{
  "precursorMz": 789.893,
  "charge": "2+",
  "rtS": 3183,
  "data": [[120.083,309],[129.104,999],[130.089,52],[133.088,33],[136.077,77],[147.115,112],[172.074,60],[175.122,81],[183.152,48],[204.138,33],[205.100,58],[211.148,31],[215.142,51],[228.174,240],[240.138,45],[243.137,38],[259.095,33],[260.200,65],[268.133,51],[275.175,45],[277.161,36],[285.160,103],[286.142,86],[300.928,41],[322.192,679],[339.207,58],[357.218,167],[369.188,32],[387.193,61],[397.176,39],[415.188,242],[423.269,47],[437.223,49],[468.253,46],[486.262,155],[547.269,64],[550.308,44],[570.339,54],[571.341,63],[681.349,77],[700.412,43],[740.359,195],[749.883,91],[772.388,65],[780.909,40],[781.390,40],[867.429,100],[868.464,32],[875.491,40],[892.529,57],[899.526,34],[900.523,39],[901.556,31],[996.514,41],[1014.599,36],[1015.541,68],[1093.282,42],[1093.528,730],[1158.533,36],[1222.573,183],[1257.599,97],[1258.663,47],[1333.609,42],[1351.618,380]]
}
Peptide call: VKEEPEWMLDFR [very high, 99%]
Mods: none; Monoisotopic mass: 1577.7548 Da; Explained intensity: 54%; Bonds covered: 10 of 11; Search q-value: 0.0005; Residues whose order the peaks leave open: P5-E6
Peak assignments: 1093.528: y8 | 322.192: y2 | 1351.618: y10 | 120.083: imm(F) | 228.174: b2 | 740.359: y11++ | 1222.573: y9 | 357.218: b3 | 486.262: b4 | 867.429: y6 | 1257.599: b10 | 175.122: y1 | 681.349: y5 | 547.269: y8++ | 387.193: int(KEE) | 339.207: b3-H2O | 437.223: y3 | 468.253: b4-H2O | 550.308: y4 | 1333.609: y10-H2O | 781.390: parent-NH3++ | 259.095: int(EE) | 211.148: b2-NH3

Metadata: Sample conditions: material: bacterial cells; medium: meat simulation medium; time: exponential growth phase. Protein digestion was performed with trypsin. Acquired on Q Exactive HF-X with HCD.